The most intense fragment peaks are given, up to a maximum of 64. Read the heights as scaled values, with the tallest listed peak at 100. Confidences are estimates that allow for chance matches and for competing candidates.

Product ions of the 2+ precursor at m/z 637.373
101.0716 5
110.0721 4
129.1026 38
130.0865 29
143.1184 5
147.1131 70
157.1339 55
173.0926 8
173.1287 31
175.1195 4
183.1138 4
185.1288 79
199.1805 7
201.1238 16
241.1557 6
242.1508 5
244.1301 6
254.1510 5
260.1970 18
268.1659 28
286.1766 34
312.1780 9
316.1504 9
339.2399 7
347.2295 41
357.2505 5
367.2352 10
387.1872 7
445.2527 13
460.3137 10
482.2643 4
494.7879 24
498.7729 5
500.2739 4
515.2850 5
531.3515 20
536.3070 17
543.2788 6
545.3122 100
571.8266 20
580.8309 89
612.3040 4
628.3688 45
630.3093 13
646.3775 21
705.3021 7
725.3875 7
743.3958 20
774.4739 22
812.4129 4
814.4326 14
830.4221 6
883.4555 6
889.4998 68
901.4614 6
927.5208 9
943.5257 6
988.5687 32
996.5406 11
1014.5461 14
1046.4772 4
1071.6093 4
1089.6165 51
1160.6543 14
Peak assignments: [(147.11, "y1 +K"), (260.20, "y2 +I"), (347.23, "y3 +S"), (460.31, "y4 +I"), (531.35, "y5 +A"), (646.38, "y6 +D"), (774.47, "y7 +K"), (889.50, "y8 +D"), (445.25, "y8++"), (988.57, "y9 +V"), (494.79, "y9++"), (1089.62, "y10 +T"), (545.31, "y10++"), (1160.65, "y11 +A"), (580.83, "y11++"), (185.13, "b2 +IA"), (286.18, "b3 +T"), (500.27, "b5 +VD"), (628.37, "b6 +K"), (743.40, "b7 +D"), (814.43, "b8 +A"), (927.52, "b9 +I"), (1014.55, "b10 +S"), (129.10, "y1-H2O"), (130.09, "y1-NH3"), (1071.61, "y10-H2O"), (536.31, "y10-H2O++"), (571.83, "y11-H2O++"), (268.17, "b3-H2O"), (367.24, "b4-H2O"), (482.26, "b5-H2O"), (725.39, "b7-H2O"), (996.54, "b10-H2O"), (498.77, "b10-H2O++"), (157.13, "a2"), (173.09, "internal AT"), (173.13, "internal TV-CO"), (183.11, "internal TV-H2O"), (201.12, "internal TV"), (244.13, "internal DK"), (316.15, "internal TVD"), (387.19, "internal ATVD")]
Putative peptide: IATVDKDAISIK (99%)
Mods: none
Intensity explained: 90%
Bond coverage: 11 of 11
Source protein: DUF945 family protein (GPY51_03915, A0A6L9JGS7)
Protein positions: 444-455
Observed mass: 1272.731 Da

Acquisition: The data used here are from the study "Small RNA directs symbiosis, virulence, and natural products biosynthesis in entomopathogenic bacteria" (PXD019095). Source species: Photorhabdus laumondii. Digestion enzyme: trypsin. The mass spectrometer was Q Exactive.